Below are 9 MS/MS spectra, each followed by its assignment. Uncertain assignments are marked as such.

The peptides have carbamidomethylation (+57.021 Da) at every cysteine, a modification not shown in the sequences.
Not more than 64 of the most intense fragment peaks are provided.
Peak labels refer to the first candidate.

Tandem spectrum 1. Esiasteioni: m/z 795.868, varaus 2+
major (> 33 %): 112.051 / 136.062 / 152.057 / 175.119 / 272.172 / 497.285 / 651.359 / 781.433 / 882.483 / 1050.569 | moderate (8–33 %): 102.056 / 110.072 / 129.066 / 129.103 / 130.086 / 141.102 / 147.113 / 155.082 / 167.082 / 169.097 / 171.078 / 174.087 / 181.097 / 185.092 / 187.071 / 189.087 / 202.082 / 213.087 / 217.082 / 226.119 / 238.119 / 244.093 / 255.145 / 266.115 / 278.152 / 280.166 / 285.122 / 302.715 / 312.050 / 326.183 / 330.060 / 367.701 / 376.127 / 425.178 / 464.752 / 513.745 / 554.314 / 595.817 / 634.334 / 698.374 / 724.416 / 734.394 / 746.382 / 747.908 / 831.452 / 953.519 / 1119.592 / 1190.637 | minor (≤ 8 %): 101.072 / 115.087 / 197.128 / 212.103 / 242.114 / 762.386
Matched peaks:
y1+ 175.12
y2+ 272.17
y4+ 497.29
y7+ 724.42
y8+ 781.43
y9+ 882.48
y10+ 953.52
y11+ 1050.57
b2+ 202.08
y2-NH3+ 255.15
y12-H3PO4+ 1119.59
y13-H3PO4+ 1190.64
y13-H3PO4++ 595.82
b3-H2O+ 285.12
a2+ 174.09
immonium Q 101.07
Call: NSTAS(+79.97)PATGGGLPQPR - confident, 98%
Taxon: Neurospora crassa

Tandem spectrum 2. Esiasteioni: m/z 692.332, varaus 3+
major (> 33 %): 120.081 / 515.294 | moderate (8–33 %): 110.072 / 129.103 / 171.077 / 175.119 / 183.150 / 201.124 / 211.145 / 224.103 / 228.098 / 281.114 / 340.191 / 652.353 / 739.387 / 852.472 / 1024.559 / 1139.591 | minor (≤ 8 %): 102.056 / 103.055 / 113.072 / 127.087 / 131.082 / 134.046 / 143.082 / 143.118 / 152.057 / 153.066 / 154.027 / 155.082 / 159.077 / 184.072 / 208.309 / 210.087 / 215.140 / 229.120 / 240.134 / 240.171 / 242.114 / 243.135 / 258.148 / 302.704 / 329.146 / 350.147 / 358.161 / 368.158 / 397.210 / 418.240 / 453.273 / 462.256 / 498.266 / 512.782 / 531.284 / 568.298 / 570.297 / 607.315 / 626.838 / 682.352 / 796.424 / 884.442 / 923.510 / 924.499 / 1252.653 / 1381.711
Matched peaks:
y1+ 175.12
y4+ 418.24
y5+ 515.29
y5++ 258.15
y6+ 652.35
y7+ 739.39
y8+ 852.47
y9+ 923.51
y9++ 462.26
y10+ 1024.56
y10++ 512.78
y11+ 1139.59
y11++ 570.30
y12+ 1252.65
y12++ 626.84
y13+ 1381.71
y15++ 796.42
b2+ 159.08
y5-NH3+ 498.27
y13-H2O++ 682.35
b3-H3PO4+ 242.11
b4-H3PO4+ 329.15
a2+ 131.08
int GP-CO 127.09
int GP 155.08
int PI-CO 183.15
int LS 201.12
int PI 211.15
int IE-CO 215.14
int LD 229.12
int IE 243.14
int ELD 358.16
int GPIE 397.21
int PIEL 453.27
int PIELD 568.30
immonium E 102.06
immonium H 110.07
Call: AST(+79.97)SGPIELDTALSHPGSVR - leaning, 75%; alternatively ASTS(+79.97)GPIELDTALSHPGSVR - doubtful, 20%; alternatively AS(+79.97)TSGPIELDTALSHPGSVR - doubtful, 5%
Too few site-determining ions to place the modification firmly.
Taxon: Neurospora crassa

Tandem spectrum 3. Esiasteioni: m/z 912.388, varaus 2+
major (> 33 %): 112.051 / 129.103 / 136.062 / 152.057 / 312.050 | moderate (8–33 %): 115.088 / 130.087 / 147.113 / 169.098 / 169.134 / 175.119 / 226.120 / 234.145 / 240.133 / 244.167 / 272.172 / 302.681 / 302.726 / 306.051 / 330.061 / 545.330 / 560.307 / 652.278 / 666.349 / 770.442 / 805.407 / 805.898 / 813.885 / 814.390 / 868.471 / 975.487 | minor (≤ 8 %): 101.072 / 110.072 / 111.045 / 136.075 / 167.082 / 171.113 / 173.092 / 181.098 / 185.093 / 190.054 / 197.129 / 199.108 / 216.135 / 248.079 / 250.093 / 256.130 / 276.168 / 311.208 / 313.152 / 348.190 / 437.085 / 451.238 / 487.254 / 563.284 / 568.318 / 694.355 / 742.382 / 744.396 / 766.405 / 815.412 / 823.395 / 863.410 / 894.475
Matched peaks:
y1+ 147.11
y2+ 234.15
y5+ 545.33
y1-H2O+ 129.10
y1-NH3+ 130.09
y2-H2O+ 216.14
b3-H2O+ 311.21
p-H3PO4++ 863.41
Call: KVTDGSDLES(+79.97)S(+79.97)PTISK - doubtful, 25%; alternatively KVTDGS(+79.97)DLES(+79.97)SPTISK - doubtful, 10%; alternatively KVTDGS(+79.97)DLESS(+79.97)PTISK - doubtful, 10%; alternatively KVT(+79.97)DGSDLES(+79.97)SPTISK - doubtful, 5%; alternatively something else - tentative, 50%
Too few site-determining ions to place the modification firmly.

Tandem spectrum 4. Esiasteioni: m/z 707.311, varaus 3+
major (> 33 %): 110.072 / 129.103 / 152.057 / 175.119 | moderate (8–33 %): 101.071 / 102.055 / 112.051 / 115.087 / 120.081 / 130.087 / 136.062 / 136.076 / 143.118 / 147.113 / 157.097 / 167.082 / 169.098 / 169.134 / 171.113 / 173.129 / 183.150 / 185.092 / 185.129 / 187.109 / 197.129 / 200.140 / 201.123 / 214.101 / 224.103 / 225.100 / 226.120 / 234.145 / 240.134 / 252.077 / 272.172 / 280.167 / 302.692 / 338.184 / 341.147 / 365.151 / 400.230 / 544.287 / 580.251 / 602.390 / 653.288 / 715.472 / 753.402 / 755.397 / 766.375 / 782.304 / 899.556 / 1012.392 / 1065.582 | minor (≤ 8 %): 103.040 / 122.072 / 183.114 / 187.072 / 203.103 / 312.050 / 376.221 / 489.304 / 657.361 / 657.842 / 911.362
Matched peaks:
y1+ 175.12
y5+ 580.25
y7+ 782.30
y8+ 911.36
y9+ 1012.39
immonium E 102.06
Call: SGSIS(+79.97)LGELALTESDCSSAR - tentative, 40%; alternatively S(+79.97)GSISLGELALTESDCSSAR - doubtful, 25%; alternatively SGS(+79.97)ISLGELALTESDCSSAR - doubtful, 20%; alternatively something else - doubtful, 15%
Too few site-determining ions to place the modification firmly.
Taxon: Neurospora crassa

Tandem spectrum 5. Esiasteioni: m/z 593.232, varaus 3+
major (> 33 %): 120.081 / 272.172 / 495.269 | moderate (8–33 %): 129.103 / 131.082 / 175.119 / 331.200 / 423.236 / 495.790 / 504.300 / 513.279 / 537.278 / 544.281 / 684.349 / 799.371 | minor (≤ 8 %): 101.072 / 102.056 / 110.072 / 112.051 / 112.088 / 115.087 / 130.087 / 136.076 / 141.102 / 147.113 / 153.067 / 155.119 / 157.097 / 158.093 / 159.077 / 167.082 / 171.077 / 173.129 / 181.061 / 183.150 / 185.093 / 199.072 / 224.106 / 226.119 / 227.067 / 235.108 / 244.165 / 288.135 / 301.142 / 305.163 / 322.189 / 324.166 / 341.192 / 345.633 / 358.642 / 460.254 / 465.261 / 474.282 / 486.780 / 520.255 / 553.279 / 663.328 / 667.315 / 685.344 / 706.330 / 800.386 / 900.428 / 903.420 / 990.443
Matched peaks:
y1+ 175.12
y2+ 322.19
y3+ 423.24
y4+ 537.28
y5+ 684.35
y6+ 799.37
y7+ 900.43
y1-NH3+ 158.09
y2-NH3+ 305.16
y4-NH3+ 520.26
y5-NH3+ 667.32
b2-NH3+ 199.07
a1+ 101.07
immonium R-NH3 112.09
immonium F 120.08
Call: QSS(+79.97)NTS(+79.97)LTDFNTFR - doubtful, 35%; alternatively QSSNT(+79.97)S(+79.97)LTDFNTFR - doubtful, 20%; alternatively QSS(+79.97)NT(+79.97)SLTDFNTFR - doubtful, 20%; alternatively QS(+79.97)SNTS(+79.97)LTDFNTFR - doubtful, 5%; alternatively something else - doubtful, 20%
Too few site-determining ions to place the modification firmly.

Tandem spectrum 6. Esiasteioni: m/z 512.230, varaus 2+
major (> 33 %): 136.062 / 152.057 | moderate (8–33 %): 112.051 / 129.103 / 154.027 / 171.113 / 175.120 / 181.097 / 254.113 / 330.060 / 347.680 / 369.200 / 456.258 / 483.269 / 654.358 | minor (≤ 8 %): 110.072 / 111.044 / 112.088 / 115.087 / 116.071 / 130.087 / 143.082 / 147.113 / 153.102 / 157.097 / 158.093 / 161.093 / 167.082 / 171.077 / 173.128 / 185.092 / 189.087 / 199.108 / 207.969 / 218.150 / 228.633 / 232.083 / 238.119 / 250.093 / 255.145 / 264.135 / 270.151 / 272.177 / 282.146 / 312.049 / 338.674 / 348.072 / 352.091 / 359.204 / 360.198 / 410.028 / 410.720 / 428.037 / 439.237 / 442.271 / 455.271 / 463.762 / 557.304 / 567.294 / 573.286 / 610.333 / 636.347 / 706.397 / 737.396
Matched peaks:
y1+ 175.12
y2+ 272.18
y3+ 359.20
y4+ 456.26
y4++ 228.63
y5+ 557.30
y6+ 654.36
b2+ 189.09
y1-NH3+ 158.09
y2-NH3+ 255.15
y4-NH3+ 439.24
y5-H2O++ 270.15
y6-H2O+ 636.35
y7-H3PO4+ 737.40
y7-H3PO4++ 369.20
b2-H2O+ 171.08
b3-H2O+ 352.09
a2+ 161.09
int PSP-H2O 264.14
int PSP 282.15
immonium R-NH3 112.09
Call: STT(+79.97)PTPSPR - confident, 99%
Taxon: Neurospora crassa

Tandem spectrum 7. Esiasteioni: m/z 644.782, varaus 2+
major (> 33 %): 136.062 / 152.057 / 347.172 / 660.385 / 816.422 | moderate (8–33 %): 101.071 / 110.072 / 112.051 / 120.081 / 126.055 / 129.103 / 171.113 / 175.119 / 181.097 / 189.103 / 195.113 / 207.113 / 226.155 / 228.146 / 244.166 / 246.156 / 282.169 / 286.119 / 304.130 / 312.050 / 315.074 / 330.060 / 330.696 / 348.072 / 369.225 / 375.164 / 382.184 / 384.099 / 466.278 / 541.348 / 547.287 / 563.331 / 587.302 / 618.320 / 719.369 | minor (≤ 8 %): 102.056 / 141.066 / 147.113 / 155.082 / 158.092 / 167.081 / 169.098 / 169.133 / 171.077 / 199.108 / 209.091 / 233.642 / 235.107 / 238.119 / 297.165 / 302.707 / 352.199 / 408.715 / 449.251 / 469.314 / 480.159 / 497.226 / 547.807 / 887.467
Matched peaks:
y1+ 175.12
y2+ 246.16
y5+ 547.29
y6+ 618.32
y7+ 719.37
y8+ 816.42
y8++ 408.72
y9+ 887.47
b2+ 235.11
y1-NH3+ 158.09
y2-H2O+ 228.15
b3-H3PO4+ 304.13
b3-H2O+ 384.10
b4-H3PO4+ 375.16
a2+ 207.11
immonium E 102.06
immonium F 120.08
Call: SFS(+79.97)APTAATEAR - tentative, 55%; alternatively S(+79.97)FSAPTAATEAR - tentative, 45%
Too few site-determining ions to place the modification firmly.
Taxon: Neurospora crassa

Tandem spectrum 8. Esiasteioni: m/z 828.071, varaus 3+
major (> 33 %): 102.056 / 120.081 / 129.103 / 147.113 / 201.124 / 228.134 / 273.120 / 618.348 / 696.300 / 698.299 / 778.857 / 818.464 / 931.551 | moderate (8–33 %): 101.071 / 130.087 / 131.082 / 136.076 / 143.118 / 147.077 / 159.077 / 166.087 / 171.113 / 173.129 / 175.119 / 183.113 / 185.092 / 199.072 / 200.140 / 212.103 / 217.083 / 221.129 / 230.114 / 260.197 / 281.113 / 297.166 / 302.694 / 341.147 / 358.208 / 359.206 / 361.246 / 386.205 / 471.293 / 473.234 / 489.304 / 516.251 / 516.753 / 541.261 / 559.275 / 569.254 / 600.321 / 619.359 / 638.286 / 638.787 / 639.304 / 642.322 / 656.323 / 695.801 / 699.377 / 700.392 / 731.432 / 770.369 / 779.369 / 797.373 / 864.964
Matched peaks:
y1+ 147.11
y2+ 260.20
y3+ 361.25
y4+ 489.30
y5+ 618.35
y6+ 731.43
y7+ 818.46
y8+ 931.55
b2+ 159.08
b3+ 273.12
b4+ 386.21
b5+ 473.23
y1-H2O+ 129.10
y1-NH3+ 130.09
y4-H2O+ 471.29
a2+ 131.08
a4+ 358.21
int PPTGSE 569.25
immonium Q 101.07
immonium E 102.06
Call: SANLSTT(+79.97)PPTGSEEVLSLEQTIK - tentative, 55%; alternatively SANLSTTPPTGS(+79.97)EEVLSLEQTIK - doubtful, 15%; alternatively SANLSTTPPT(+79.97)GSEEVLSLEQTIK - doubtful, 10%; alternatively SANLST(+79.97)TPPTGSEEVLSLEQTIK - doubtful, 10%
Too few site-determining ions to place the modification firmly.
Taxon: Neurospora crassa

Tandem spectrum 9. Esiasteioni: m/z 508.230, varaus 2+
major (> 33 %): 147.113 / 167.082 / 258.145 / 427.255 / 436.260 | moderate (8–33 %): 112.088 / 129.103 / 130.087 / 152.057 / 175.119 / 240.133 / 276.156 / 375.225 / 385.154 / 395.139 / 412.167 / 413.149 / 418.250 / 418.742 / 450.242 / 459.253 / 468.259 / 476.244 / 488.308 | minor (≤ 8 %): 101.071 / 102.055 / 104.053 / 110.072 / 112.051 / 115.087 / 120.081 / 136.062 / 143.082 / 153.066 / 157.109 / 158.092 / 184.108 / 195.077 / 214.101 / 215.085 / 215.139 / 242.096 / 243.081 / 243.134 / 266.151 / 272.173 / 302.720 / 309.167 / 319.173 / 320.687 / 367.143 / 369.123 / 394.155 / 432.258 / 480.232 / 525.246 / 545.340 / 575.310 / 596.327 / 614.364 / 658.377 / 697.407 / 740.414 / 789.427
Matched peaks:
y1+ 147.11
y2+ 276.16
y3+ 375.23
y4+ 488.31
y1-H2O+ 129.10
y1-NH3+ 130.09
y2-H2O+ 258.15
y6-H3PO4+ 658.38
y7-H3PO4+ 789.43
b2-H2O+ 242.10
b2-NH3+ 243.08
a1+ 101.07
immonium E 102.06
immonium M 104.05
Call: QMS(+79.97)TLVEK - leaning, 75%; alternatively QMST(+79.97)LVEK - doubtful, 20%
Too few site-determining ions to place the modification firmly.
Taxon: Neurospora crassa

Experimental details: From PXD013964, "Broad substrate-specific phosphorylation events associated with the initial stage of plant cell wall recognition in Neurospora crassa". The sample is from Neurospora crassa. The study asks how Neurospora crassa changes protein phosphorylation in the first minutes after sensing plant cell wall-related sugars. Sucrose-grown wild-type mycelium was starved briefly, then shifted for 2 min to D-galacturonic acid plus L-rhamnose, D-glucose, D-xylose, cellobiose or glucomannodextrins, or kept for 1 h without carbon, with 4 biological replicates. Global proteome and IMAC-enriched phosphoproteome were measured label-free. Cleavage enzyme: trypsin. Measurements were performed with Q Exactive as the instrument.